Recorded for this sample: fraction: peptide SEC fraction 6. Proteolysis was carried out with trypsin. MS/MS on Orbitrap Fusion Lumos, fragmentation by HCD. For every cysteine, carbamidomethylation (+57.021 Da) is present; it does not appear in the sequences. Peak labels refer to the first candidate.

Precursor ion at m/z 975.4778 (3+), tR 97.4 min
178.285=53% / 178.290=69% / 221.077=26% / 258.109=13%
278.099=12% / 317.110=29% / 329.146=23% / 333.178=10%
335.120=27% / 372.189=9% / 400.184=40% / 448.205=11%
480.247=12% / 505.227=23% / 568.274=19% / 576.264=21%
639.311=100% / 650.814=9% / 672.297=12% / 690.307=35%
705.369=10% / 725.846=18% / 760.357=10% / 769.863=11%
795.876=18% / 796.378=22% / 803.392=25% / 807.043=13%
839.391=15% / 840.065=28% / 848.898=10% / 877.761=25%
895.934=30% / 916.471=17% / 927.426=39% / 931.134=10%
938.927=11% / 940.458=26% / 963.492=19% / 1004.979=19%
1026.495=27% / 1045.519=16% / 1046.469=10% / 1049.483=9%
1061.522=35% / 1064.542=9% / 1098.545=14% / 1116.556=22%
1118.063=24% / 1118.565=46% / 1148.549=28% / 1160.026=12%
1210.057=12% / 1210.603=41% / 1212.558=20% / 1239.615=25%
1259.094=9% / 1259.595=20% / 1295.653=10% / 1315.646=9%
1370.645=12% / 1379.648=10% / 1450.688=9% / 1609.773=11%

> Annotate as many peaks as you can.
221.08	y2
258.11	internal AGE
278.10	y3
317.11	y4-18
329.15	b4
335.12	y4
372.19	a5
400.18	b5
448.21	y5
505.23	y6
568.27	b7
576.26	y7
639.31	b8
672.30	y8-18
690.31	y8
803.39	y9
916.47	y10
963.49	b11
1045.52	y11
1064.54	b12
1098.55	y12-18
1116.56	y12
1379.65	b15
1450.69	b16

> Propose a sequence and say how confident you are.
AAGEAPAAPQVTAEDASASLAELLNAGLGGSD
ID confidence: very strong, 99%

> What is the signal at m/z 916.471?
m/z 916.471 is identified as y10, representing the last 10 residues (LLNAGLGGSD), charge 1+.

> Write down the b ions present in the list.
b4, b5, b7, b8, b11, b12, b15 and b16.

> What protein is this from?
DNA-directed RNA polymerase subunit beta' (rpoC, P0A8T8), residues 1374 to 1405.

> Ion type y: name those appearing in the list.
y2, y3, y4, y5, y6, y7, y8, y9, y10, y11 and y12.